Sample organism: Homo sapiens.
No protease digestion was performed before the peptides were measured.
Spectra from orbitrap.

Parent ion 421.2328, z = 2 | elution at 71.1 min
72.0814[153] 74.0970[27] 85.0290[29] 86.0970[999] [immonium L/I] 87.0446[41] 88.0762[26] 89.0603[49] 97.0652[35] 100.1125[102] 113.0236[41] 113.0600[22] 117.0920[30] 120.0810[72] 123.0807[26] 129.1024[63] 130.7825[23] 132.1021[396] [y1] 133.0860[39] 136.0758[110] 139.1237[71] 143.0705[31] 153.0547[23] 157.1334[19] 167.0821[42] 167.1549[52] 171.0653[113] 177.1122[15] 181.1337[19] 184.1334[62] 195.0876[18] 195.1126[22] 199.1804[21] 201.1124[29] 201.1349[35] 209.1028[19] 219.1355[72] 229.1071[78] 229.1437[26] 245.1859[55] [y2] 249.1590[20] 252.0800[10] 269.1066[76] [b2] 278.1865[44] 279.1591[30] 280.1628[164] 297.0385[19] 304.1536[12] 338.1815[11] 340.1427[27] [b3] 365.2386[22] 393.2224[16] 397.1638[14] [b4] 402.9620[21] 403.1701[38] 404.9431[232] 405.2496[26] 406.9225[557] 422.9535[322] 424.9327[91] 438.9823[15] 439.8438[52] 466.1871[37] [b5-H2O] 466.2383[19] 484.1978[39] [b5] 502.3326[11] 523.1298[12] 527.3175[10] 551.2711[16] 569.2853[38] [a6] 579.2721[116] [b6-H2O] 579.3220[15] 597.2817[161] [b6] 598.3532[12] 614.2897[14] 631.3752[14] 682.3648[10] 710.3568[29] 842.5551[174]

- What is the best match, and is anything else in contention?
    MHAGSLLL: firm, 99%